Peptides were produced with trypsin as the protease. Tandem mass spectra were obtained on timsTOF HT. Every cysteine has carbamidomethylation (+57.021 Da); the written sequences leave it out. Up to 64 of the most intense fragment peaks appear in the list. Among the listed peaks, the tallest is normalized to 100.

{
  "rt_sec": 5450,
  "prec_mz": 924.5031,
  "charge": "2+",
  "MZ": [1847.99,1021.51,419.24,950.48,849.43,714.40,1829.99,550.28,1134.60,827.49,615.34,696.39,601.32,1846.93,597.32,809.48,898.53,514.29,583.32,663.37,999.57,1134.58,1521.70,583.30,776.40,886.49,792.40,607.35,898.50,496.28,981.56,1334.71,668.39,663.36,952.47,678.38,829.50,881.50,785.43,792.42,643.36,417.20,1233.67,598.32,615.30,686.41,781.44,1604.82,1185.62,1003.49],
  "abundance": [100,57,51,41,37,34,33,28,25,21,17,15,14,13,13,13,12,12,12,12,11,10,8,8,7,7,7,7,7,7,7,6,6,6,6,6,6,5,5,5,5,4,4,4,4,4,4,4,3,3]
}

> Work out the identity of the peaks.
internal-SETV 417.20
y3 419.24
b5-18 496.28
b5 514.29
y4 550.28
b6-18 597.32
b6 615.34
y5 663.36
b7-18 696.39
b7 714.40
y6 792.40
b8-18 809.48
b8 827.49
y7 849.43
b9 898.53
y8 950.48
b10-18 981.56
b10 999.57
y9-18 1003.49
y9 1021.51
y10 1134.60
b12 1185.62
y11 1233.67
y12 1334.71
y15-17 1604.82
precursor 1847.99

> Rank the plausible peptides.
1) LLASETVLATGELMPFR (near certain)

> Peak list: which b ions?
b5, b6, b7, b8, b9, b10 and b12.

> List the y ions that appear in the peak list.
y3, y4, y5, y6, y7, y8, y9, y10, y11 and y12.

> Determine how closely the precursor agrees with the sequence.
+2.9 ppm, based on a calculated m/z of 924.5004.